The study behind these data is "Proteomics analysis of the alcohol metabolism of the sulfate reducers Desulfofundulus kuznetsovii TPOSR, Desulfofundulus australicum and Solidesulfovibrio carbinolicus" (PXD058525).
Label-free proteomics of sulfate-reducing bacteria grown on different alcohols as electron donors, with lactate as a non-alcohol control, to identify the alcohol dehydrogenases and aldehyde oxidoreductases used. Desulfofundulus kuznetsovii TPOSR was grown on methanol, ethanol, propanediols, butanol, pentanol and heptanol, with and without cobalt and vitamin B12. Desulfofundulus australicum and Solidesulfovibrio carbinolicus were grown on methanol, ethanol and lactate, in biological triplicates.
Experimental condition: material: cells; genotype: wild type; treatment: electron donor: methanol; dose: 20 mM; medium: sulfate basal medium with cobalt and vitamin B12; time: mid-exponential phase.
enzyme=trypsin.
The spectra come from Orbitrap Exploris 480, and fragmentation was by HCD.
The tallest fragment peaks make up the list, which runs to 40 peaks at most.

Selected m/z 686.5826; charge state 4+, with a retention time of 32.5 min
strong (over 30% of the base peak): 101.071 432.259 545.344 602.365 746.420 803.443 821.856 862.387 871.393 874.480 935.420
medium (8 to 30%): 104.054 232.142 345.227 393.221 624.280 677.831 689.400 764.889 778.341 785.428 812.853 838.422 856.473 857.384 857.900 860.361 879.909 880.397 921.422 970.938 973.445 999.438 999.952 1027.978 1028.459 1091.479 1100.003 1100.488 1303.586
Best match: MDNDRDLLQMAHDSVQAGGSGLSIGR
Conf.: 0.99
Competing matches: none in contention
Calculated monoisotopic mass: 2742.2814 Da | Bond coverage: 15 of 25 | Source protein: 2-amino-3,7-dideoxy-D-threo-hept-6-ulosonate synthase (C3Y92_17720, A0A4P6HNZ3) | Precursor neutral mass: 2742.301 Da | Order not shown by the fragments: M1-L7, Q9-A11, H12-D13, G25-R26
Interpreted peaks: {"432.259": "y4", "935.420": "b16^2", "602.365": "y6", "821.856": "b14^2", "803.443": "y9", "871.393": "b15^2", "862.387": "b15-H2O^2", "101.071": "imm(Q)", "874.480": "y10", "746.420": "y8", "545.344": "y5", "812.853": "b14-H2O^2", "689.400": "y7", "778.341": "b13^2", "970.938": "b17^2", "345.227": "y3", "785.428": "y9-H2O", "973.445": "b8", "232.142": "y2", "860.361": "b7", "1303.586": "b11", "104.054": "imm(M)", "1091.479": "b21-NH3^2", "856.473": "y10-H2O", "393.221": "y9-H2O^2"}